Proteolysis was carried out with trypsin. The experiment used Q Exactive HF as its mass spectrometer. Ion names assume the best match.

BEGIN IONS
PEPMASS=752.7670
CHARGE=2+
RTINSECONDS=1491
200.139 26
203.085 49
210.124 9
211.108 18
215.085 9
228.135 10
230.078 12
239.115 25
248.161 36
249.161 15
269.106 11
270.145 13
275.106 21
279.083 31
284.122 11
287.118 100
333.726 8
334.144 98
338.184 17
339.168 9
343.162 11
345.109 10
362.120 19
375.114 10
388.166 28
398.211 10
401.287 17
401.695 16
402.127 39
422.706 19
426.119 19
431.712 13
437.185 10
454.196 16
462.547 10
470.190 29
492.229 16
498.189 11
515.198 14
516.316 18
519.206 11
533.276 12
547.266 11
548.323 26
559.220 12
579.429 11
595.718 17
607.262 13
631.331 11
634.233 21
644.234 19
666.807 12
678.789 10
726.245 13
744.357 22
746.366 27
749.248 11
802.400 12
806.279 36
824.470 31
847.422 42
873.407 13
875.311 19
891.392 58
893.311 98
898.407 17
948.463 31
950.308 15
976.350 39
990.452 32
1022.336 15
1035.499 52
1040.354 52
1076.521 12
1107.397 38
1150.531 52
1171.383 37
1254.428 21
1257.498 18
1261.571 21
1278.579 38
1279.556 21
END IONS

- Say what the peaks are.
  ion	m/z
y2	287.118
y3	388.166
y4	519.206
y5	634.233
y6	749.248
y7	806.279
y8	893.311
y9	1040.354
y10	1171.383
b3	334.144
y2-H2O	269.106
y8-H2O	875.311
y9-CH4SO	976.350
y9-H2O	1022.336
y10-CH4SO	1107.397
y11-CH4SO	1254.428
b3-CH4SO	270.145
internal SGDD	375.114
internal M[Oxidation]MM[Oxidation]	426.119

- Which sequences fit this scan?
  SVM[Oxidation]MM[Oxidation]SGDDMTHM, 95%

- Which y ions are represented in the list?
  y2, y3, y4, y5, y6, y7, y8, y9 and y10.